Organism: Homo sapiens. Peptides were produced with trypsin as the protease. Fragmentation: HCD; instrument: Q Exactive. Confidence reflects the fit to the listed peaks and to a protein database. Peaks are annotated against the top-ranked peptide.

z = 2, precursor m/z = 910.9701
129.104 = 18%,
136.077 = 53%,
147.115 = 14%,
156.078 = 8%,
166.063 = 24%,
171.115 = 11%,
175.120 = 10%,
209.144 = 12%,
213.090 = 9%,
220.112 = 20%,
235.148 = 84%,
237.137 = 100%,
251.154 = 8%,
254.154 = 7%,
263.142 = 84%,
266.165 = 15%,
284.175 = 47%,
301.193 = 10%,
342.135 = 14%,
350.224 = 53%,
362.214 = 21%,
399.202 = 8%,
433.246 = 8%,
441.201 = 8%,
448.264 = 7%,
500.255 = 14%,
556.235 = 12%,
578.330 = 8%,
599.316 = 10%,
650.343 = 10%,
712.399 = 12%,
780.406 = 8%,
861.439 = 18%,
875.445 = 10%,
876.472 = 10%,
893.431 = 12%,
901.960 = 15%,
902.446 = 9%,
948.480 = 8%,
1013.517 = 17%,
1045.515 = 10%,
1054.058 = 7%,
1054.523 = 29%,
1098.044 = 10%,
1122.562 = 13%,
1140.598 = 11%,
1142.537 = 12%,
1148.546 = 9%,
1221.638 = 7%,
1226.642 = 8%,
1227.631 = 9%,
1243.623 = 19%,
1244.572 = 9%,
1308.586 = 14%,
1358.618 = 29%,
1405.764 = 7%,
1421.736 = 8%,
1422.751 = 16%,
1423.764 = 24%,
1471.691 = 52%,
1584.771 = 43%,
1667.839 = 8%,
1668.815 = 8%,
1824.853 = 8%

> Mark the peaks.
147.115 -> y1 +K, 301.193 -> y3 +GP, 448.264 -> y4 +F, 650.343 -> y6 +TT, 1013.517 -> y9 +SFE, 1142.537 -> y10 +E, 1358.618 -> y12 +DT, 1471.691 -> y13 +L, 1584.771 -> y14 +I, 861.439 -> y15++ +H, 237.137 -> b2 +VH, 350.224 -> b3 +I, 578.330 -> b5 +LD, 129.104 -> y1-H2O, 209.144 -> a2, 901.960 -> prec-H2O++, 902.446 -> prec-NH3++

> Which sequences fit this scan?
VHILDTESFETTFGPK
Certainty: confident
Alternatives: none in contention

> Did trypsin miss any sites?
Missed sites: 0.

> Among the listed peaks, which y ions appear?
y1, y3, y4, y6, y9, y10, y12, y13, y14 and y15.

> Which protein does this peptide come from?
Nucleolar GTP-binding protein 2 (GNL2, Q13823), residues 132 to 147.

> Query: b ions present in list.
b2, b3 and b5.